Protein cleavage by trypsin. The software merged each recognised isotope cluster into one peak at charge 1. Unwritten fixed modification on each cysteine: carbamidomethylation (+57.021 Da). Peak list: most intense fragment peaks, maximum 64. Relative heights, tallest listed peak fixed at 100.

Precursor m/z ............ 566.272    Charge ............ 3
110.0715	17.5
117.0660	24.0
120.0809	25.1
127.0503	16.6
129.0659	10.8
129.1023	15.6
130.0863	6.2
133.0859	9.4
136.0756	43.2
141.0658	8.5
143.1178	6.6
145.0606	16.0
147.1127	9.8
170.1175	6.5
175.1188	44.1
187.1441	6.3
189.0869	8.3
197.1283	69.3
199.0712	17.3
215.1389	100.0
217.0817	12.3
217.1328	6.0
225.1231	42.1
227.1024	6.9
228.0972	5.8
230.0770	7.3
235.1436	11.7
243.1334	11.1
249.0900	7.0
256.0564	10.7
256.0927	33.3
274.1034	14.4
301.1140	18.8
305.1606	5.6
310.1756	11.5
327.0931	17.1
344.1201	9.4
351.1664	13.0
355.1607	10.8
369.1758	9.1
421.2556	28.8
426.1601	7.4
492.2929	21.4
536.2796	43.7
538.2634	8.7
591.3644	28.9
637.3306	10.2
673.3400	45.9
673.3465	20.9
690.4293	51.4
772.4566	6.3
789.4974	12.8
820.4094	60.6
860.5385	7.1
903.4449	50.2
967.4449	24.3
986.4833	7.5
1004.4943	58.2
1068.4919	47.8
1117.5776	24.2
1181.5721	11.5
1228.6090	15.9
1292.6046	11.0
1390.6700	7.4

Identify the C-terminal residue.
Arginine, R.

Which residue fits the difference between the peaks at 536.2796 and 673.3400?
Between the peaks lies a gap of 137.0604, matching histidine (H), for which the residue mass is 137.0589.

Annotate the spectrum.
m/z 215.1389: a_2
m/z 820.4094: y_6
m/z 1004.4943: y_8-64
m/z 903.4449: y_7-64
m/z 1068.4919: y_8
m/z 673.3400: y_5
m/z 175.1188: y_1
m/z 536.2796: y_4
m/z 225.1231: b_2-18
m/z 256.0927: int. GSE-18
m/z 421.2556: y_3
m/z 120.0809: immonium F
m/z 967.4449: y_7
m/z 1117.5776: y_9-64
m/z 110.0715: immonium H
m/z 274.1034: int. GSE
m/z 1181.5721: y_9
m/z 243.1334: b_2
m/z 1292.6046: y_10-18
m/z 369.1758: b_4-18
m/z 1390.6700: y_12-64

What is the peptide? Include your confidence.
ELGSELTM(ox)FHDFVR
Certainty: very strong, 99%

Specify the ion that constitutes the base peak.
You are looking at a_2 at m/z 215.1389, which corresponds to the first 2 residues (EL), charge 1+, minus CO.

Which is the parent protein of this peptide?
Nucleoporin NUP188 (LOC118272324, A0A9R0EM54, Spodoptera frugiperda), residues 1651 to 1664 (shared; other genes: 1).

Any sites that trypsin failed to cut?
No, none.

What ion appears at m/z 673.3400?
That peak, m/z 673.3400, is y_5: the last 5 residues (HDFVR), charge 1+.